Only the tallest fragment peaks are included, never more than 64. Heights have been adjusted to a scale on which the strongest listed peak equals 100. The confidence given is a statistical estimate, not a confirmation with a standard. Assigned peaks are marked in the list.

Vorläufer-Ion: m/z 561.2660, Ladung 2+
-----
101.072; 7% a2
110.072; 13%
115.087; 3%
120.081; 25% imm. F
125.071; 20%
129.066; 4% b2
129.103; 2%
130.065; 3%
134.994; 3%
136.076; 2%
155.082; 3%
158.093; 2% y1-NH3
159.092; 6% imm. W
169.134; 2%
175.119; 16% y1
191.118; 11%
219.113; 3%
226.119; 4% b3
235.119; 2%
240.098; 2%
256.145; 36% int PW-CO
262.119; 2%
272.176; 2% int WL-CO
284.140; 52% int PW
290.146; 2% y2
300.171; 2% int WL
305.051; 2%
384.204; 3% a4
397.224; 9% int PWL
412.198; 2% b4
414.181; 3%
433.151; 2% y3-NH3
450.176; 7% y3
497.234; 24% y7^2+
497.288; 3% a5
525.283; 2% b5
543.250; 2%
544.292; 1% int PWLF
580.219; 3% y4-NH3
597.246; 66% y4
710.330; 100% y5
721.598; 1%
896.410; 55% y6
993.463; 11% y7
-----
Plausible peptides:
1. GAPWLFC[Carbamidomethyl]DR (confidence 99%)
Mods: carbamidomethylation on C7; Elemental formula: C51H72N14O13S; Monoisotopic mass: 1120.5124 Da; Precursor error: +4.5 ppm; Share of listed intensity explained: 85%; Cleavages seen: 7 of 8; Source protein: Structure-specific endonuclease subunit SLX4 (SLX4, Q8IY92); Organism: Homo sapiens; Precursor neutral mass: 1120.517 Da; Order not fixed by the main ion series: G1-A2

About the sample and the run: The sample material stems from Homo sapiens. Experimental condition: strain: U2OS; material: cells; method: Q Exactive HF. The digest was prepared with trypsin. Method used for fragmentation: HCD.